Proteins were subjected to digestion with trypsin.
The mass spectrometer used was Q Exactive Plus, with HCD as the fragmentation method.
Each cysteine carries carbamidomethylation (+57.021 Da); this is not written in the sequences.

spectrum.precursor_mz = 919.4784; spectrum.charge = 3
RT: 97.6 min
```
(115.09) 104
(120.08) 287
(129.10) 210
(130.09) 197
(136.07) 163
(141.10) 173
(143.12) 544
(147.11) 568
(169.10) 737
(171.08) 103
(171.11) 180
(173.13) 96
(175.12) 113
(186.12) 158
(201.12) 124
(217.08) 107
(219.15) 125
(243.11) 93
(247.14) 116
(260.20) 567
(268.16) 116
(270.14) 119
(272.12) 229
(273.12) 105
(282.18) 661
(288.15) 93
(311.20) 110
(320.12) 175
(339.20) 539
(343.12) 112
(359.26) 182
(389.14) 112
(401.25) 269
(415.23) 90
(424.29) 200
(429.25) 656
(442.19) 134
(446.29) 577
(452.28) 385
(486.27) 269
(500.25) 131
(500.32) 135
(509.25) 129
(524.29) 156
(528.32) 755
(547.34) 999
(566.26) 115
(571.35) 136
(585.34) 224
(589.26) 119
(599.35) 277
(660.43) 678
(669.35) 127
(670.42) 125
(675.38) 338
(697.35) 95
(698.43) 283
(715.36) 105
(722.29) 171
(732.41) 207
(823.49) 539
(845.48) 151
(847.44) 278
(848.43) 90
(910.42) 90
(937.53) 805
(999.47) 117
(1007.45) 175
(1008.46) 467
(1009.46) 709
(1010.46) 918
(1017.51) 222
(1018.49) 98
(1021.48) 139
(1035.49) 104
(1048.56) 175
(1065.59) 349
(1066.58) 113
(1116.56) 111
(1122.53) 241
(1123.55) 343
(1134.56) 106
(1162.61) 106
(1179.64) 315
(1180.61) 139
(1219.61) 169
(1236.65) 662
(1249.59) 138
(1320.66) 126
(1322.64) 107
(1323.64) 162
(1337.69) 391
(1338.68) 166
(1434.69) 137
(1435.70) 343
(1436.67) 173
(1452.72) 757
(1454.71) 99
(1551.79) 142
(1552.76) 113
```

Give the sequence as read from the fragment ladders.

The precursor m/z of 919.4784 at charge 3+ translates to a neutral mass of 2755.413 Da.

y-ion series, C-terminus onward, starting at 19.018 (water plus a proton):
y1 147.11: +128.09 = K
y2 260.20: +113.09 = L/I
y3 359.26: +99.06 = V
y4 446.29: +87.03 = S
y5 547.34: +101.05 = T
y6 660.43: +113.09 = L/I
y7 823.49: +163.06 = Y
y8 937.53: +114.04 = N
y9 1065.59: +128.06 = Q
y10 1179.64: +114.05 = N
y11 1236.65: +57.01 = G
y12 1337.69: +101.04 = T
y13 1452.72: +115.03 = D
y14 1551.79: +99.07 = V
Intact peptide (MH+) less the final y ion: 1204.63 = a gap, not read here

Beginning at a proton (1.007), read the b ions from the N-terminus:
b2 171.11: +170.10 = a gap that fits A + V, or G + L/I (order open)
b3 268.16: +97.05 = P
b4 339.20: +71.04 = A
b5 452.28: +113.08 = L/I
b6 599.35: +147.07 = F
b8 845.48: +246.13 = a gap that fits F + V (order open)

From b 845.48, y 1551.79 and the neutral mass: 360.16 = a gap, not read here

Partial sequence: <170.10>PALF<246.13><360.16>VDTGNQNYLTSVLK. Read L as L or I.

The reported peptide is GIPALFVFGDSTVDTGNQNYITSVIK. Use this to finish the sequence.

Gap 170.10 -> GI (170.106)
Gap 246.13 -> VF (246.137)
Gap 360.16 -> GDST (360.128)
Total: 2755.407 Da calculated, 2755.413 Da from the precursor.

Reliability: confident
Marked peaks: 547.34: y5, 937.53: y8, 1452.72: y13, 528.32: internal PALFV, 169.10: internal PA, 660.43: y6, 1236.65: y11, 282.18: internal IPA, 429.25: internal PALF, 446.29: y4, 147.11: y1, 260.20: y2, 143.12: a2, 339.20: b4, 823.49: y7, 1337.69: y12, 452.28: b5, 1065.59: y9, 1435.70: y13-NH3, 675.38: internal PALFVF, 1179.64: y10, 120.08: F immonium, 599.35: b6, 129.10: y1-H2O, 424.29: a5, 130.09: y1-NH3, 359.26: y3, 171.11: b2, 1048.56: y9-NH3, 320.12: internal FGD, 141.10: internal PA-CO, 1219.61: y11-NH3, 136.07: Y immonium, 524.29: y9-H2O²⁺, 845.48: b8, 1551.79: y14, 1021.48: y19-NH3²⁺, 571.35: a6, 669.35: y12²⁺, 1320.66: y12-NH3, 219.15: internal FV-CO, 201.12: internal TV, 270.14: internal STV-H2O, 247.14: internal FV, 268.16: b3, 311.20: a4, 217.08: internal DT, 1162.61: y10-NH3, 173.13: internal TV-CO, 288.15: internal STV, 243.11: internal NQ